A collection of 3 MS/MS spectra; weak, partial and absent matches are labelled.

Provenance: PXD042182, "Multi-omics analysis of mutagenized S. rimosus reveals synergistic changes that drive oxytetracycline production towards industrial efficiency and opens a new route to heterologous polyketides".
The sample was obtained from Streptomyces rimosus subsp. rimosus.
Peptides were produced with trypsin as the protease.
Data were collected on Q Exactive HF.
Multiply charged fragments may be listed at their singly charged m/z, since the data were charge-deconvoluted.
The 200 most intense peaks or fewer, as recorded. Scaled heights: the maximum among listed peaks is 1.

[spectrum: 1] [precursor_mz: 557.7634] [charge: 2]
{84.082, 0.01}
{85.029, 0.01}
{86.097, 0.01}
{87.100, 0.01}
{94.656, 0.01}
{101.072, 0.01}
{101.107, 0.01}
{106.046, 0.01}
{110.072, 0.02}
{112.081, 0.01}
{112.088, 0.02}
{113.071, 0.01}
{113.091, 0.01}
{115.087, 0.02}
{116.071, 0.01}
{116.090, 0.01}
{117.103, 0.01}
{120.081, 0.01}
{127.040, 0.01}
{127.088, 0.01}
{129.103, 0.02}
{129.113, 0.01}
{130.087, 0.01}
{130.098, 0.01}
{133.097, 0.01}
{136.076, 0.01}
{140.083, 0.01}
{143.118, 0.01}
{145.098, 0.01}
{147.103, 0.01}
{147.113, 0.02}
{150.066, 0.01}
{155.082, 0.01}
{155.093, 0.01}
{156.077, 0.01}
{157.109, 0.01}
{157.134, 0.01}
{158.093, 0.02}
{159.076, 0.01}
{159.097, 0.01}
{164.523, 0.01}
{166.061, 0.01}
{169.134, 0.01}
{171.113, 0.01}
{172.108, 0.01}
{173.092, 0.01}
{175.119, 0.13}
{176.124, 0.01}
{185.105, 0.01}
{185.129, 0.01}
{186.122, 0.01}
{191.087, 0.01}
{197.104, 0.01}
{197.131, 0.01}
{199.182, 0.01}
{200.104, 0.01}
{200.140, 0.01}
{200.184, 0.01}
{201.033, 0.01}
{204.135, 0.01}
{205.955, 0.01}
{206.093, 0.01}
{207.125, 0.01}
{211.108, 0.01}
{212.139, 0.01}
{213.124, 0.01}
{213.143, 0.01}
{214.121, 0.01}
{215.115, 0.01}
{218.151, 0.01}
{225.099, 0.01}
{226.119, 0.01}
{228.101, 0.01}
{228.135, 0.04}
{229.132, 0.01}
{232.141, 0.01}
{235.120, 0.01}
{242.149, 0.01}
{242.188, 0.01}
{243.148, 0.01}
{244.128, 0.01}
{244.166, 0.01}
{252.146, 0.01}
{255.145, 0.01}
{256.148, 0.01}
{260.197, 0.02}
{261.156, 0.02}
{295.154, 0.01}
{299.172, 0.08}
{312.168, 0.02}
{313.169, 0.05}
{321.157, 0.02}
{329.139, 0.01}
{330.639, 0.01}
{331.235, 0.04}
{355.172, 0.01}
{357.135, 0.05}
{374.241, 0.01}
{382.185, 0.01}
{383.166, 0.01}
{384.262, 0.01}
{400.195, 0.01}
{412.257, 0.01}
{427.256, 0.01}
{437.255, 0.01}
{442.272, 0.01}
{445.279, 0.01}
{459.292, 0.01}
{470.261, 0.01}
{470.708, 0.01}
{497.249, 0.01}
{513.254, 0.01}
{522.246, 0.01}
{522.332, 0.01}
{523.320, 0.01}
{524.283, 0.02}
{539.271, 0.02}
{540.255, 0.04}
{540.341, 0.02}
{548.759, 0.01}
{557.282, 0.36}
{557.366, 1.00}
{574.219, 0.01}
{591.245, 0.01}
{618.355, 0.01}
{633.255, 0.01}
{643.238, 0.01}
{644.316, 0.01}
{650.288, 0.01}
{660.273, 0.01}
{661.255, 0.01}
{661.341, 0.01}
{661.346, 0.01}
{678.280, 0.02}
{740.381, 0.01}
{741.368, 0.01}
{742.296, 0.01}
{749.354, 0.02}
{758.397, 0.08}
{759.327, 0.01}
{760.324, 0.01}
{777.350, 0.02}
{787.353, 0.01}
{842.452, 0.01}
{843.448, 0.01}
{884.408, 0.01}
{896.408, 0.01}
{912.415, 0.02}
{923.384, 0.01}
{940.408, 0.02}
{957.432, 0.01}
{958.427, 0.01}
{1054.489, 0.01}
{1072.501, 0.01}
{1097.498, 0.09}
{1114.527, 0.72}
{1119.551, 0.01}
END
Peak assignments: precursor = 1114.527, y1 = 175.119, y6 = 758.397, b3 = 357.135, a7 = 749.354, b7 = 777.350, b6 = 678.280, y4 = 524.283, imm R-NH3 = 112.088, b8 = 940.408, a8 = 912.415, y1-NH3 = 158.093, imm H = 110.072, y2-NH3 = 321.157, a3 = 329.139, imm Y = 136.076, y1 M+1 = 176.124, precursor-H2O++ = 548.759, y5 = 661.346, b5 = 591.245, y1-H2O = 157.109, y3 = 437.255, b5-NH3 = 574.219, b6-H2O++ = 330.639, b8++ = 470.708, y6-NH3 = 741.368, a6 = 650.288, y6-H2O = 740.381, imm R = 129.113, b2 = 201.033, b8-NH3 = 923.384, imm R-NH3 M+1 = 113.091, b6-H2O = 660.273, b6-NH3 = 661.255, y1-NH3 M+1 = 159.097, y5-NH3 = 644.316
Match: C(+39.99)GRPHSVYR
Confidence: 70%

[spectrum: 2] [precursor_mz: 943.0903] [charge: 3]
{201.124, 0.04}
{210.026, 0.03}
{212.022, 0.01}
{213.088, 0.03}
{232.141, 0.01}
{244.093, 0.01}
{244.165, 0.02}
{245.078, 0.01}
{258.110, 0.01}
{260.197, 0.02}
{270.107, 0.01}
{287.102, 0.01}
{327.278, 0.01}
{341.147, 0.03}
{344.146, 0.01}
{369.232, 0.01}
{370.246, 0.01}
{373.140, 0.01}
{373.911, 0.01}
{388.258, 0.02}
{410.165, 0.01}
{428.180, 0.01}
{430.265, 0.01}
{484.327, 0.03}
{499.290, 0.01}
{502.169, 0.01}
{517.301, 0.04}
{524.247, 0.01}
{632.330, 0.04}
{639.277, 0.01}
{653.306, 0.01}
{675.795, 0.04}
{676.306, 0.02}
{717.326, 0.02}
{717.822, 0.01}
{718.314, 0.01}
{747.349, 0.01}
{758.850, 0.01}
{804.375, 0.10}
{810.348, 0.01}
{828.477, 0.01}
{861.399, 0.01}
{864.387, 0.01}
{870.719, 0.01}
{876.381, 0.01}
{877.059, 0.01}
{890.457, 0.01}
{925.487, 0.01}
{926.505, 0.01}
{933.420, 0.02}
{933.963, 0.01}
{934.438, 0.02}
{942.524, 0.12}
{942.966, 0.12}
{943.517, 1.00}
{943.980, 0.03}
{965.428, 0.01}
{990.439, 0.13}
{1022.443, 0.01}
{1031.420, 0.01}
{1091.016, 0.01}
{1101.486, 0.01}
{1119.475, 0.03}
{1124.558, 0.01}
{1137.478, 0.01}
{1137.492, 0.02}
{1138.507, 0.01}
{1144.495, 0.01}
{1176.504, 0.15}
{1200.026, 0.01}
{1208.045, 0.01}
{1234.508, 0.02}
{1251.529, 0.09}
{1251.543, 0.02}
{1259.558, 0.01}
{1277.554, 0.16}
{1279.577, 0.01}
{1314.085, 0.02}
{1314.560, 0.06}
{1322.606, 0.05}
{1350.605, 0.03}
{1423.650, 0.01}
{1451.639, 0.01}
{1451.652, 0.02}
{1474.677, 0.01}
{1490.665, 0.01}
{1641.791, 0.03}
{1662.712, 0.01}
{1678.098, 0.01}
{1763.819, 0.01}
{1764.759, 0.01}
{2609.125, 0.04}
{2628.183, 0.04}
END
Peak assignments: y12 = 1277.554, y11 = 1176.504, y9 = 990.439, y7 = 804.375, y4 = 517.301, y5 = 632.330, b2 = 201.124, y24-H2O = 2609.125, int. PD = 213.088, y10 = 1119.475, int. PDQ = 341.147, y24++ = 1314.085, y2 = 260.197, y3 = 388.258, b13-H2O++ = 717.326, y8 = 933.420, y10-H2O = 1101.486, a13 = 1423.650, y3-H2O = 370.246, y14 = 1490.665, y16 = 1662.712, b13-H2O++ M+1 = 717.822, int. DQ = 244.093, int. PDQS = 428.180, int. DEQ = 373.140, y6 = 747.349, b13 = 1451.639, y12-H2O = 1259.558, y22++ = 1208.045, y4-H2O = 499.290, y24+++ = 876.381, y12++ = 639.277, b9-NH3++ = 524.247, int. DE = 245.078, int. EQ = 258.110
Match: VTPDQSIEH(+57.02)TGDNVTGEGEGDDEQIK
Confidence: 40%
Alternatives: VTPDQSIE(+57.02)HTGDNVTGEGEGDDEQIK (confidence 20%); VTPDQSIEHTGD(+57.02)NVTGEGEGDDEQIK (confidence 5%); VTPD(+57.02)QSIEHTGDNVTGEGEGDDEQIK (confidence 5%)
Same sequence; the site is what is uncertain.

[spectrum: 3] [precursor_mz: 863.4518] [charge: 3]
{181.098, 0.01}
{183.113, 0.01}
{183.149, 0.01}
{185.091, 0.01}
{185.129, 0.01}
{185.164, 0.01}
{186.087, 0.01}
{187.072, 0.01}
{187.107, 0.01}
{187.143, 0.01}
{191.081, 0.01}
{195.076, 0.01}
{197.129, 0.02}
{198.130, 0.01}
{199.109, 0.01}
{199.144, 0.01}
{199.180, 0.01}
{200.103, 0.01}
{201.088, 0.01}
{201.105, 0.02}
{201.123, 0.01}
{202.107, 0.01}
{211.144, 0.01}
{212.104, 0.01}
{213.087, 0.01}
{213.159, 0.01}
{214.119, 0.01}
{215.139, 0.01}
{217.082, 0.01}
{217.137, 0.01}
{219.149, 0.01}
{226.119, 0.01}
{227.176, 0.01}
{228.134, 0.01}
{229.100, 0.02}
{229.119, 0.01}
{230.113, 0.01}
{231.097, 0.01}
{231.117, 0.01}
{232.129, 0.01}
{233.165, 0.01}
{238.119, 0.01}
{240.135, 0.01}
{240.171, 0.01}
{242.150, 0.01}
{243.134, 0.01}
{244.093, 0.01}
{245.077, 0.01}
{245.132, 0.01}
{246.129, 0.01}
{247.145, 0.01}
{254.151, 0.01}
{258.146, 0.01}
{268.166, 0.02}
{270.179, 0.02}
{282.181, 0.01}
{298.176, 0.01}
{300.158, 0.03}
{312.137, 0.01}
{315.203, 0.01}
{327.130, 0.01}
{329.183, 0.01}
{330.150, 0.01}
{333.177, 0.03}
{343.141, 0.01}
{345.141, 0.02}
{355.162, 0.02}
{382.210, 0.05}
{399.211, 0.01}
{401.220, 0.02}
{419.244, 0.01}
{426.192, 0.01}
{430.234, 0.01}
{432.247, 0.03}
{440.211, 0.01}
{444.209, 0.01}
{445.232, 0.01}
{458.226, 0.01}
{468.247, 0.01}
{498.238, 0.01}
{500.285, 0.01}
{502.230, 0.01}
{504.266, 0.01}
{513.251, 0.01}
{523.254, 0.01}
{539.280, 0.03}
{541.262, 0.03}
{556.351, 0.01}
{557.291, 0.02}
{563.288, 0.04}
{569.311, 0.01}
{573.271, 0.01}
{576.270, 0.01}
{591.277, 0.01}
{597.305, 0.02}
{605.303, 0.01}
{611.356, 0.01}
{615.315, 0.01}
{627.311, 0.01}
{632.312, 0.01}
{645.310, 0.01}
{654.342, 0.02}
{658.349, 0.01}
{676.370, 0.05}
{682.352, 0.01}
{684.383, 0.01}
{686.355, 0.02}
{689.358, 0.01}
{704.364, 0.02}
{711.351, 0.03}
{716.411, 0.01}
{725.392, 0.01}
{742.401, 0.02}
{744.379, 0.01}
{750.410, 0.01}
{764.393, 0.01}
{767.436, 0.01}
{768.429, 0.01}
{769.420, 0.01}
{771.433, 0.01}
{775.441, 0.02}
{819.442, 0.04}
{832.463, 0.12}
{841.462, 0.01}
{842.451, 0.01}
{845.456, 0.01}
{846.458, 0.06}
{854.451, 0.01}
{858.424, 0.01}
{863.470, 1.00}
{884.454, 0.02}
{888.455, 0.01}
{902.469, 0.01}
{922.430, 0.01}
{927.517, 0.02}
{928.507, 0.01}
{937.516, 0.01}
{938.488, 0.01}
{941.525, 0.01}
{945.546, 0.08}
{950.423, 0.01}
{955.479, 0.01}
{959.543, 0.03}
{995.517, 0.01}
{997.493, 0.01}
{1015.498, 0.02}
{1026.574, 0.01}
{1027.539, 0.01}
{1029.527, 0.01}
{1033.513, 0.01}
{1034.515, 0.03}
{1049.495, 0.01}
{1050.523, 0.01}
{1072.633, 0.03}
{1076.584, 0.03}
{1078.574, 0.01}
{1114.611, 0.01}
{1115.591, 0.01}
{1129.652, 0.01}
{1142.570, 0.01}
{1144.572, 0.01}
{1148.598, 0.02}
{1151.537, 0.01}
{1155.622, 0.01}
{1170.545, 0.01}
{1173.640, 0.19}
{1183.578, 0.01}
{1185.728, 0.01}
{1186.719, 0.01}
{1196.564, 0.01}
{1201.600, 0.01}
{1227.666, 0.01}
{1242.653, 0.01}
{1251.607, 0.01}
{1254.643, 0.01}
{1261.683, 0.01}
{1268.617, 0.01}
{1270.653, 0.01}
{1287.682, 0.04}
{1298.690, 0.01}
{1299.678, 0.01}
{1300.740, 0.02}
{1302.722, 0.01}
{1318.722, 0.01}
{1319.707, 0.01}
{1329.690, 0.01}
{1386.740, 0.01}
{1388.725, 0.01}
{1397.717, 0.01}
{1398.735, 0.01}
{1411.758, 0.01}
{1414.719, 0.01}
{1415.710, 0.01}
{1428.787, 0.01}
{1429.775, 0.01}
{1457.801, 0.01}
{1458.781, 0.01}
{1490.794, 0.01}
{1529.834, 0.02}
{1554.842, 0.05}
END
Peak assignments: y11 = 1173.640, y8 = 832.463, y9 = 945.546, y15 = 1554.842, y6 = 676.370, int. PAVN = 382.210, y12 = 1287.682, y5 = 563.288, y3 = 333.177, b3 = 300.158, b10 M+1 = 1034.515, y4 = 432.247, y10 = 1076.584, b6-H2O = 539.280, b7 = 704.364, int. MP = 229.100, int. MIGV = 401.220, int. MP-CO = 201.105, int. PTMPAV = 597.305, b10-H2O = 1015.498, int. PAV = 268.166, b9-H2O = 884.454, b6 = 557.291, int. ADAS = 345.141, y7 = 775.441, b7-H2O = 686.355, int. PT-H2O = 181.098, b5 = 458.226, int. PTM-H2O = 312.137, b5-H2O = 440.211, b2 = 185.129, b10 = 1033.513, int. PT = 199.109, y13 = 1386.740, y2-H2O = 258.146, int. NP = 212.104, int. PTM = 330.150, a5 = 430.234, b12 = 1201.600, int. PTMPA = 498.238, int. FP = 245.132, int. PMIGVL = 611.356, int. AD = 187.072, b9 = 902.469, int. VN = 214.119, int. VL = 213.159, int. SV = 187.107, int. VL-CO = 185.164, y11-H2O = 1155.622, y12-NH3 = 1270.653, int. VF = 247.145, int. VF-CO = 219.149, b14 M+1 = 1415.710, int. MV = 231.117, b14 = 1414.719, y14 = 1457.801, b12-H2O = 1183.578, int. MP-CO M+1 = 202.107
Match: IADASVFPTMPAVNPMIGVLMVGEK picked at isotope +1
Confidence: 99%
Modified residues: none
Theoretical neutral mass: 2586.3260 Da
Backbone bonds with an ion: 19 of 24
Species: Streptomyces rimosus